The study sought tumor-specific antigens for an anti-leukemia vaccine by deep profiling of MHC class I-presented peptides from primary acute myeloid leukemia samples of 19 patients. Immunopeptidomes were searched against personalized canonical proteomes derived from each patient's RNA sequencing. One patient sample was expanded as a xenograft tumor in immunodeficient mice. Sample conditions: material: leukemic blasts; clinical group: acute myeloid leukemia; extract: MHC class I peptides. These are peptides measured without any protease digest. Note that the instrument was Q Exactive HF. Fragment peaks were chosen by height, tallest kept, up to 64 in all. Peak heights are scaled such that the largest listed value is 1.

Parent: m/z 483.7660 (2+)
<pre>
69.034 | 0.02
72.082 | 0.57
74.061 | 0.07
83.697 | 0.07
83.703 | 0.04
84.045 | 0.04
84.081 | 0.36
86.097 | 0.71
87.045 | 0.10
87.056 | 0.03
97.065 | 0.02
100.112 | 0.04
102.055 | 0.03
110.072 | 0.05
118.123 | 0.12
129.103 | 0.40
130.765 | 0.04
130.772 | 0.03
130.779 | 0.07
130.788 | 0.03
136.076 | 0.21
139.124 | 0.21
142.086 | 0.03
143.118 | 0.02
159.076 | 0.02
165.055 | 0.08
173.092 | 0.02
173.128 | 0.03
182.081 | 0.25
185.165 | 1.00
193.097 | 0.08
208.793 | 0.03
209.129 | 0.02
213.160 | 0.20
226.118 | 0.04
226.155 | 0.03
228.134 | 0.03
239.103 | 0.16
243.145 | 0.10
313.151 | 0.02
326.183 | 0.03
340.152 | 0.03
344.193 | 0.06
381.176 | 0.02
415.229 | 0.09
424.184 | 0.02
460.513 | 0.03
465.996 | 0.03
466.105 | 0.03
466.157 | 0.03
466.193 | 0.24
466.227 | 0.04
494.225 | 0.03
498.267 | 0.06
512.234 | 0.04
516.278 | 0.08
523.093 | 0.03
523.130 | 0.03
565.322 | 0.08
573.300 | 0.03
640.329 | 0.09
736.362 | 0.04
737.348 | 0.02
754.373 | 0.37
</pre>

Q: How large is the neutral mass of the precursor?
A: It is 965.517 Da, since (m/z − 1.00728) × 2 gives that value.

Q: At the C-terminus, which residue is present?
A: Y = tyrosine.

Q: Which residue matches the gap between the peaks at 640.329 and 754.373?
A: The residue mass of asparagine (N) is 114.043, which matches the gap of 114.044.

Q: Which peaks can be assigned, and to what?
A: 72.082 imm V, 74.061 imm T, 84.081 imm K-NH3, 86.097 imm L/I, 87.056 imm N, 136.076 imm Y, 159.076 int(TG), 173.092 int(TA), 182.081 y1, 185.165 a2, 213.160 b2, 228.134 int(IN), 239.103 y2, 243.145 int(NK), 326.183 int(NKT-H2O), 340.152 y3, 344.193 int(NKT), 415.229 int(NKTA), 494.225 y5-H2O, 512.234 y5, 640.329 y6, 736.362 y7-H2O, 737.348 y7-NH3, 754.373 y7

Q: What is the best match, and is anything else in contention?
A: VINKTATGY
Confidence in the match: 99%

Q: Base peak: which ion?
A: m/z 185.165 is a2: the first 2 residues (VI), charge 1+, minus CO.

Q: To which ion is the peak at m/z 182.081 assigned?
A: What appears at m/z 182.081 is y1, namely the last residue (Y), charge 1+.